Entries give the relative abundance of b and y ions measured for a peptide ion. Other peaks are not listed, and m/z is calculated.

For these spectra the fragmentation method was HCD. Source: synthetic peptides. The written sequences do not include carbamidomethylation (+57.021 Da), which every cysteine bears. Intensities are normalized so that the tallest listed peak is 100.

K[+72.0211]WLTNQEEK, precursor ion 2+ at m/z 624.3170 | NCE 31
(147.113; 14.9) y1;
(276.155; 10.7) y2;
(358.192; 0.4) b5 2+;
(387.203; 55.4) b2;
(405.198; 6.1) y3;
(422.222; 0.7) b6 2+;
(500.287; 15.0) b3;
(524.259; 2.9) y8 2+;
(533.257; 9.1) y4;
(601.334; 6.0) b4;
(647.299; 23.8) y5;
(715.377; 1.4) b5;
(748.347; 47.0) y6;
(843.436; 8.0) b6;
(861.431; 100.0) y7;
(972.479; 0.5) b7;
(1047.510; 32.7) y8;
(1101.521; 0.7) b8

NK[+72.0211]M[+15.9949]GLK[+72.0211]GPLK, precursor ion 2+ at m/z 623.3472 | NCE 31
(147.113; 87.8) y1;
(260.197; 14.0) y2;
(315.166; 100.0) b2;
(357.250; 13.6) y3;
(364.239; 1.7) y6 2+;
(414.271; 65.7) y4;
(462.202; 8.1) b3;
(493.752; 2.5) b8 2+;
(550.294; 3.8) b9 2+;
(566.326; 12.3) y9 2+;
(614.387; 19.0) y5;
(632.307; 8.4) b5;
(784.493; 46.2) y7;
(832.423; 9.2) b6;
(889.445; 5.6) b7;
(931.528; 28.8) y8

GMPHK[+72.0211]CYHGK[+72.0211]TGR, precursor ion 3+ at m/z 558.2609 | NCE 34
(175.119; 19.8) y1;
(189.069; 8.6) b2;
(232.140; 7.3) y2;
(333.188; 15.2) y3;
(364.196; 19.2) y6 2+;
(445.728; 5.2) y7 2+;
(533.304; 12.2) y4;
(590.326; 100.0) y5;
(727.385; 39.2) y6;
(890.448; 25.5) y7

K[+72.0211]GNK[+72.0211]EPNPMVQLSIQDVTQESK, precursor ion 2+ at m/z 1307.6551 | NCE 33
(234.145; 27.2) y2;
(258.145; 56.0) b2;
(363.187; 32.3) y3;
(372.188; 100.0) b3;
(491.246; 27.1) y4;
(572.304; 82.8) b4;
(592.294; 89.8) y5;
(684.335; 66.0) b11 2+;
(691.362; 31.3) y6;
(701.346; 83.2) b5;
(912.442; 25.5) b7;
(934.448; 39.6) y8;
(1047.532; 29.5) y9;
(1134.564; 57.2) y10;
(1247.648; 32.1) y11;
(1913.964; 29.4) y17

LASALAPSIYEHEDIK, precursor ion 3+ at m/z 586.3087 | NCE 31
(147.113; 42.6) y1;
(185.128; 100.0) b2;
(260.197; 65.7) y2;
(272.160; 98.8) b3;
(321.166; 0.9) y5 2+;
(343.198; 26.8) b4;
(375.224; 6.1) y3;
(456.282; 2.4) b5;
(467.219; 2.3) y7 2+;
(504.266; 10.3) y4;
(523.761; 2.9) y8 2+;
(527.319; 3.6) b6;
(567.277; 13.9) y9 2+;
(615.804; 86.0) y10 2+;
(641.325; 15.4) y5;
(651.322; 37.0) y11 2+;
(707.864; 5.1) y12 2+;
(711.404; 0.2) b8;
(743.383; 3.0) y13 2+;
(749.365; 1.8) b14 2+;
(770.368; 10.7) y6;
(786.899; 7.5) y14 2+;
(805.907; 0.7) b15 2+;
(822.417; 21.3) y15 2+;
(933.431; 31.2) y7;
(987.551; 0.4) b10;
(1046.515; 10.2) y8;
(1133.547; 12.2) y9;
(1230.600; 69.1) y10;
(1301.637; 10.4) y11;
(1414.721; 0.4) y12

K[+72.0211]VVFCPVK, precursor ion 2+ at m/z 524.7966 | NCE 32
(147.113; 40.9) y1;
(246.181; 6.4) y2;
(300.192; 62.4) b2;
(343.234; 100.0) y3;
(399.260; 27.9) b3;
(424.739; 1.1) y7 2+;
(546.329; 11.2) b4

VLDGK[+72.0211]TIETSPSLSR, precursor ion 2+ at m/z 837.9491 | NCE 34
(175.119; 28.4) y1;
(213.160; 19.9) b2;
(262.151; 6.2) y2;
(328.187; 11.9) b3;
(375.235; 4.4) y3;
(385.208; 3.7) b4;
(462.267; 3.1) y4;
(559.320; 35.1) y5;
(645.849; 2.7) y11 2+;
(646.352; 28.4) y6;
(686.372; 3.1) b6;
(747.400; 51.2) y7;
(876.442; 79.5) y8;
(989.526; 57.6) y9;
(1029.546; 3.6) b9;
(1090.574; 100.0) y10;
(1290.690; 17.7) y11;
(1347.711; 20.7) y12;
(1462.738; 28.1) y13

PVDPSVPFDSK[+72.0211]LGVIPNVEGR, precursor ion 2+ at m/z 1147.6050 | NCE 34
(175.119; 29.7) y1;
(197.128; 11.5) b2;
(232.140; 13.7) y2;
(312.155; 88.0) b3;
(361.183; 7.7) y3;
(409.208; 7.1) b4;
(460.251; 5.0) y4;
(496.240; 20.3) b5;
(574.294; 3.4) y5;
(595.309; 15.7) b6;
(671.347; 89.8) y6;
(784.431; 21.3) y7;
(883.500; 5.0) y8;
(940.521; 35.6) y9;
(1053.605; 19.1) y10;
(1241.605; 3.4) b11;
(1253.721; 5.6) y11;
(1340.753; 33.7) y12;
(1455.780; 9.4) y13;
(1602.849; 3.6) y14;
(1699.901; 100.0) y15